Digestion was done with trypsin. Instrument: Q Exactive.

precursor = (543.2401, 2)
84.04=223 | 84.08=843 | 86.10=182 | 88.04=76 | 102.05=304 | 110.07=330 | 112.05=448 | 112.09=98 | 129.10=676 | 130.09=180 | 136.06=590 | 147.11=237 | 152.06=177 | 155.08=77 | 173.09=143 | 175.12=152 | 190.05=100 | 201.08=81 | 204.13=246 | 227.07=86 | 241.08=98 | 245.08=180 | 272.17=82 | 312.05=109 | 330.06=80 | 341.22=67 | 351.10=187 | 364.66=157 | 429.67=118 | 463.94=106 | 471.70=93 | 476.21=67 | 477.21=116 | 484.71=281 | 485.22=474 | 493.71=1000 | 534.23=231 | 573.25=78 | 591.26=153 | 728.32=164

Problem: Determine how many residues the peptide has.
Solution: Peptide length = 9 residues.

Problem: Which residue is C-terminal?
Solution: Lysine, K.

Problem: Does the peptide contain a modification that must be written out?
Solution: No, there is none to report.

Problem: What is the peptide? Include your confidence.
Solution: EDLHEEEGK
Assignment confidence: confident

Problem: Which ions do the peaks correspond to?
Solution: 84.08 imm. K-NH3, 129.10 y_1-H2O, 110.07 imm. H, 102.05 a_1, 204.13 y_2, 147.11 y_1, 534.23 precursor-H2O^2, 84.04 imm. E-H2O, 86.10 imm. L/I, 245.08 b_2, 130.09 y_1-NH3, 728.32 y_6, 364.66 y_6^2, 591.26 y_5, 477.21 b_4-H2O, 227.07 b_2-H2O, 573.25 y_5-H2O, 88.04 imm. D